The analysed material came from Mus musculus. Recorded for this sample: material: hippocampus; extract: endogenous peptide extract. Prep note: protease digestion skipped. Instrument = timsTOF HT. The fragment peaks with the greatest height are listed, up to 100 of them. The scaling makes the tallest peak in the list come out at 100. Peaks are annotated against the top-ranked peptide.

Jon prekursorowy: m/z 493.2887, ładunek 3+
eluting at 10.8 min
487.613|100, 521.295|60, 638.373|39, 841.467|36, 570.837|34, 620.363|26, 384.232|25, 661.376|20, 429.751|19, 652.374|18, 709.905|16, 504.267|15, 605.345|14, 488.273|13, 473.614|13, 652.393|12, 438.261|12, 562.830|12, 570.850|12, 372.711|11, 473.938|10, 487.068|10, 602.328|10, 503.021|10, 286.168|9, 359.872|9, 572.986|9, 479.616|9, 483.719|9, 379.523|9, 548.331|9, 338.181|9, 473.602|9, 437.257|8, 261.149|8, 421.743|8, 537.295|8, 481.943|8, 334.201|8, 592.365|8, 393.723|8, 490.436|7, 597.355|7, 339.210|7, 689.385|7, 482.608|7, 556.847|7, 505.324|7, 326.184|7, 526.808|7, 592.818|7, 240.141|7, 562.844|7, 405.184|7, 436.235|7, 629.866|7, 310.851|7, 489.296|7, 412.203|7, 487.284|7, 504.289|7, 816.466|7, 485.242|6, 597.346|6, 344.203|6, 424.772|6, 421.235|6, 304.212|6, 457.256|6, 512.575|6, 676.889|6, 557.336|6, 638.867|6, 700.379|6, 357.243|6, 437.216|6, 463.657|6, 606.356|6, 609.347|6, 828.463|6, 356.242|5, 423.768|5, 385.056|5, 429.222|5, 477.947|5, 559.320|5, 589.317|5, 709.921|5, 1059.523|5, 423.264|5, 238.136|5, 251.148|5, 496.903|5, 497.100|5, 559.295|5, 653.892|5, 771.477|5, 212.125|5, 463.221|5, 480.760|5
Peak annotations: 338.181 = y2 +YR | 605.345 = y5 +GPL | 429.751 = y7++ +PR | 597.346 = y10++ +VHV | 661.376 = y11++ +Q | 384.232 = b3 +RQV | 521.295 = b4 +H | 261.149 = b4++ | 620.363 = b5 +V | 437.257 = b7++ +PR | 570.837 = b10++ +GPL | 652.374 = b11++ +Y | 372.711 = y6-NH3++ | 841.467 = y7-NH3 | 421.235 = y7-NH3++ | 504.267 = b4-NH3 | 700.379 = b6-NH3 | 457.256 = b8-NH3++ | 356.242 = a3 | 592.365 = a5 | 487.284 = precursor-H2O+++ | 487.613 = precursor-NH3+++
Hits:
1. RQVHVPRGPLYR (confidence 0.99)
PTMs: none
Formula: C66H108N24O15
Monoisotopic mass: 1476.8426 Da
Bond coverage: 8 of 11
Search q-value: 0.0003
Organism: Mus musculus